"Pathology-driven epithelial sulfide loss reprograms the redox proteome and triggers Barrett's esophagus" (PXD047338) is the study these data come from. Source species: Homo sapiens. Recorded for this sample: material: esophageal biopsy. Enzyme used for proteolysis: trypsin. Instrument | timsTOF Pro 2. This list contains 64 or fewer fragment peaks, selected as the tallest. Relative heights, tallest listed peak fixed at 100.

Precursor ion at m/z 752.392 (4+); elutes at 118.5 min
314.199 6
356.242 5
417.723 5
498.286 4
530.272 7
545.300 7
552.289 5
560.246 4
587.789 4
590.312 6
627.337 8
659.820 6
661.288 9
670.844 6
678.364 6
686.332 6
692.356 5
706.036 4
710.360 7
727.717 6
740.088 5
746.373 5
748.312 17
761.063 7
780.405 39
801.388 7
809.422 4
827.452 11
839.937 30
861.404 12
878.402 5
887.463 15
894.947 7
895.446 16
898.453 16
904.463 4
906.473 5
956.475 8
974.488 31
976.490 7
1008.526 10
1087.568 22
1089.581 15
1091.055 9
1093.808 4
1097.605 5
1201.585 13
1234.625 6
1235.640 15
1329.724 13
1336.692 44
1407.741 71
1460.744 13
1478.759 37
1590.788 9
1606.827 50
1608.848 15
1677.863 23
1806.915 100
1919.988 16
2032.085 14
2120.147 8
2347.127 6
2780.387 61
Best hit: LISPESTVM(+15.99)LLEAQAATGGIIDPHRNEK
Estimated probability: 0.99
Not ruled out: none found
Matched intensity: 66%
Cleavages seen: 16 of 27
Order not shown by the fragments: P4-S6, T7-V8, G18-I20, P23-K28
Annotated peaks:
314.199 6 none
356.242 5 none
417.723 5 none
498.286 4 none
530.272 7 none
545.300 7 none
552.289 5 none
560.246 4 none
587.789 4 none
590.312 6 none
627.337 8 b6
659.820 6 none
661.288 9 internal PESTVM(+15.99)
670.844 6 none
678.364 6 y19+++
686.332 6 none
692.356 5 none
706.036 4 none
710.360 7 b7-H2O
727.717 6 none
740.088 5 none
746.373 5 none
748.312 17 none
761.063 7 none
780.405 39 y6
801.388 7 none
809.422 4 none
827.452 11 b8
839.937 30 none
861.404 12 none
878.402 5 y7-NH3
887.463 15 none
894.947 7 y17-H2O++
895.446 16 y7
898.453 16 y25+++
904.463 4 none
906.473 5 none
956.475 8 b9-H2O
974.488 31 b9
976.490 7 none
1008.526 10 y8
1087.568 22 b10
1089.581 15 none
1091.055 9 none
1093.808 4 none
1097.605 5 none
1201.585 13 none
1234.625 6 none
1235.640 15 y11
1329.724 13 none
1336.692 44 y12
1407.741 71 y13
1460.744 13 y14-H2O
1478.759 37 y14
1590.788 9 none
1606.827 50 y15
1608.848 15 none
1677.863 23 y16
1806.915 100 y17
1919.988 16 y18
2032.085 14 none
2120.147 8 none
2347.127 6 none
2780.387 61 y26